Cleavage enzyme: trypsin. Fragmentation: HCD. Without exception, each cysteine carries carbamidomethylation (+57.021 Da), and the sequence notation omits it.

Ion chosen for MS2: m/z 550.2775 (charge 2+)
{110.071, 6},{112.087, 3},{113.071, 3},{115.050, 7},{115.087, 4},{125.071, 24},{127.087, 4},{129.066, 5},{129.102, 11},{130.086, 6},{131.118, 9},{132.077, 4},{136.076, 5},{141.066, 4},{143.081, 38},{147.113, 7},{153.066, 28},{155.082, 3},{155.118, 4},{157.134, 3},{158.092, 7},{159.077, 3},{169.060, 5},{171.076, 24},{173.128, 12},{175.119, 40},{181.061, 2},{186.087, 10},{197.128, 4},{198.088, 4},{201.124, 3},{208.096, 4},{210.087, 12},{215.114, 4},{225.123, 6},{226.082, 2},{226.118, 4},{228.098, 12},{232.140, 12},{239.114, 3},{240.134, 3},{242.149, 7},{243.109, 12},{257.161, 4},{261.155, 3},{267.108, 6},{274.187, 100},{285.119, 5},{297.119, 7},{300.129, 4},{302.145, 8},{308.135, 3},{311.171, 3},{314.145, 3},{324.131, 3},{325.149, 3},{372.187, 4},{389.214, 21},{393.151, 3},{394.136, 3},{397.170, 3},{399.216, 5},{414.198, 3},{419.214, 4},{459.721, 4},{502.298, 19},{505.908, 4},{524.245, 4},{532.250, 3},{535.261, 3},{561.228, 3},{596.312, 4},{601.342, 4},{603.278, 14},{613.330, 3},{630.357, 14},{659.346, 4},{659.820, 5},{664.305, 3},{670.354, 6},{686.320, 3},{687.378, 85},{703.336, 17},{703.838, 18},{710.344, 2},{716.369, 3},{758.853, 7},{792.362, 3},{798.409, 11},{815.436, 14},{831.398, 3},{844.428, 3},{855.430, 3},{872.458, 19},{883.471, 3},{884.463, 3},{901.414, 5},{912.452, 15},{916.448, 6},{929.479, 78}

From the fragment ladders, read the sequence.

In neutral form, the 2+ precursor at m/z 550.2775 has a mass of 1098.540 Da.

y-ion ladder, read starting at the C-terminus, from H2O plus a proton (19.018):
y1 175.119: +156.101 = R
y2 274.187: +99.068 = V
y3 389.214: +115.027 = D
y4 502.298: +113.084 = L/I
y5 630.357: +128.059 = Q
y6 687.378: +57.021 = G
y7 815.436: +128.058 = Q
y8 872.458: +57.022 = G
y9 929.479: +57.021 = G
Between the last y ion and the whole peptide (MH+): 170.07 = a gap that this step does not resolve

b ions: N-terminus first, starting mass one proton (1.007):
b(n) 171.076: +170.069 = a gap that this step does not resolve
b(n) 228.098: +57.022 = G
b(n) 285.119: +57.021 = G

From these steps alone: <gap 170.069>GGQGQLDVR. L is written for L/I.

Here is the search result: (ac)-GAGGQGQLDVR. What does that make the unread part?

170.069 = (ac)-GA (calculated 170.069)
Calculated mass 1098.542 Da; observed 1098.540 Da.

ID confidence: 99%
Peak assignments: 112.09 = imm. R-NH3, 115.05 = internal GG, 129.07 = internal AG, 143.08 = a2, 153.07 = b2-H2O, 158.09 = y1-NH3, 171.08 = b2, 175.12 = y1, 186.09 = internal GQ, 210.09 = b3-H2O, 228.10 = b3, 242.15 = internal QL, 243.11 = internal GGQ, 257.16 = y2-NH3, 267.11 = b4-H2O, 274.19 = y2, 285.12 = b4, 300.13 = internal GGQG, 314.15 = internal QGQ, 372.19 = y3-NH3, 389.21 = y3, 399.22 = y7-H2O²⁺, 414.20 = internal GQLD, 502.30 = y4, 613.33 = y5-NH3, 630.36 = y5, 670.35 = y6-NH3, 687.38 = y6, 798.41 = y7-NH3, 815.44 = y7, 855.43 = y8-NH3, 872.46 = y8, 912.45 = y9-NH3, 929.48 = y9